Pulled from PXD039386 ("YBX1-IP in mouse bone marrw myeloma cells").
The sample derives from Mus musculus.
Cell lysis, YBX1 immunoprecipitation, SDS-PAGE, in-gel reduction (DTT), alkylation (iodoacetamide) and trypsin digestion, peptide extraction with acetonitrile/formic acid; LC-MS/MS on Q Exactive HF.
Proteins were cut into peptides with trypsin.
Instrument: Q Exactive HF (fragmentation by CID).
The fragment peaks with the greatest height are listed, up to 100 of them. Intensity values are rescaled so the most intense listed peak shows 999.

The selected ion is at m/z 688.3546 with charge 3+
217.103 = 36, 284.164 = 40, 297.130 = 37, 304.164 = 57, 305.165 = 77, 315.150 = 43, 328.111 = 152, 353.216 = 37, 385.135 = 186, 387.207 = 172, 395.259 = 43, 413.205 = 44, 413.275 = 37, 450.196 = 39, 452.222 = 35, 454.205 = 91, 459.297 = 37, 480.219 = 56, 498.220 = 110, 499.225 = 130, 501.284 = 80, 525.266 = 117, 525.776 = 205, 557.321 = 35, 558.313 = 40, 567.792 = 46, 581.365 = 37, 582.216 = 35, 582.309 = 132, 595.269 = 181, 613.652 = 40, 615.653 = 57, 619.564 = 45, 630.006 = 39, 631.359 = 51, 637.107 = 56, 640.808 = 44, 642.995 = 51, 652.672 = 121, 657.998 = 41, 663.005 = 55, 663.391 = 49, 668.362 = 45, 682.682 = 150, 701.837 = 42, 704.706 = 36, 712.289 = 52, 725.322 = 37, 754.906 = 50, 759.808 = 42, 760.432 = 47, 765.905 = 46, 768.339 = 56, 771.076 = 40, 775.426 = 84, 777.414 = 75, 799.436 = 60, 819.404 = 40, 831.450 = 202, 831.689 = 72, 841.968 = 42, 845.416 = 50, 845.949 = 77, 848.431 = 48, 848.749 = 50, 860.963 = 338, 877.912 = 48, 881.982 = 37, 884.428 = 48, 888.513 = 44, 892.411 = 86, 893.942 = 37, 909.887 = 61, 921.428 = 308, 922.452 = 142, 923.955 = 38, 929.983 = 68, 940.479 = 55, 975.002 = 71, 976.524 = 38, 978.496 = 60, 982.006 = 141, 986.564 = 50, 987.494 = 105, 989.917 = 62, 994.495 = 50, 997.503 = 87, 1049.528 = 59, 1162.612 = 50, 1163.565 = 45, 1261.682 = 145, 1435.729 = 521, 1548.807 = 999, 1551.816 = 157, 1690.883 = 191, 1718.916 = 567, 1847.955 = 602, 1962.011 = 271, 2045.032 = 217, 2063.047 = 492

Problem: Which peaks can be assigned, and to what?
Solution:
304.164 y2
217.103 y3^2+
921.428 y7
1049.528 y8
525.266 y8^2+
1162.612 y9
1261.682 y10
1435.729 y11
1548.807 y12
831.450 y13^2+
1718.916 y14
1847.955 y15
1962.011 y16
765.905 y12-H2O^2+
328.111 b3-NH3
385.135 b4-NH3
498.220 b5-NH3
884.428 b8-NH3
997.503 b9-NH3
682.682 precursor-NH3^3+
2063.047 precursor
387.207 int(LC(+71.04)V)

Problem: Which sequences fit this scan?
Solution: {"TNEGILC(+71.04)VIKPLDYEER": "good"}

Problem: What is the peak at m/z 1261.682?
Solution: m/z 1261.682: y10, the last 10 residues (VIKPLDYEER), charge 1+.

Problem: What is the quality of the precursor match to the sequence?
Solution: m/z calculated: 688.3541. Resulting error: +0.7 ppm.

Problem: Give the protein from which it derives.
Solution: Desmocollin-2 (Dsc2, P55292), residues 412 to 428.